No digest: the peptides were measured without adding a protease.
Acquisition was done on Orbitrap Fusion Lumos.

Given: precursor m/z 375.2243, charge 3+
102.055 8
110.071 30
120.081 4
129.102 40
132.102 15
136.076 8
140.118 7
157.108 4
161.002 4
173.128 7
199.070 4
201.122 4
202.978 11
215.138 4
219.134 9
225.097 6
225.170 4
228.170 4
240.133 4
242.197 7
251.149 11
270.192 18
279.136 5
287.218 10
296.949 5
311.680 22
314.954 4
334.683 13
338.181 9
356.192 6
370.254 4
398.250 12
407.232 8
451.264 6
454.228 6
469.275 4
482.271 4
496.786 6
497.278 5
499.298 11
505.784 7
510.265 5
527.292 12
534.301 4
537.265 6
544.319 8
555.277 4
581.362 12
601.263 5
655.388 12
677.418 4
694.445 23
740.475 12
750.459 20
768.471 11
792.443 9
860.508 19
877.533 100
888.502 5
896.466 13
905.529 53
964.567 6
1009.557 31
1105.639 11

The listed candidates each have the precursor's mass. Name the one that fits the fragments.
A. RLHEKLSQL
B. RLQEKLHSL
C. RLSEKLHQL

Final answer: B, RLQEKLHSL. Matched b and y ions per candidate: 3 for A, 11 for B and 3 for C.

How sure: 0.99
Annotation: 132.102 (y1); 219.134 (y2); 356.192 (y3); 469.275 (y4); 270.192 (b2); 398.250 (b3); 527.292 (b4); 655.388 (b5); 768.471 (b6); 905.529 (b7); 496.786 (b8++); 201.122 (y2-H2O); 338.181 (y3-H2O); 451.264 (y4-H2O); 510.265 (b4-NH3); 750.459 (b6-H2O); 888.502 (b7-NH3); 242.197 (a2); 370.254 (a3); 499.298 (a4); 740.475 (a6); 877.533 (a7); 102.055 (imm. E); 110.071 (imm. H)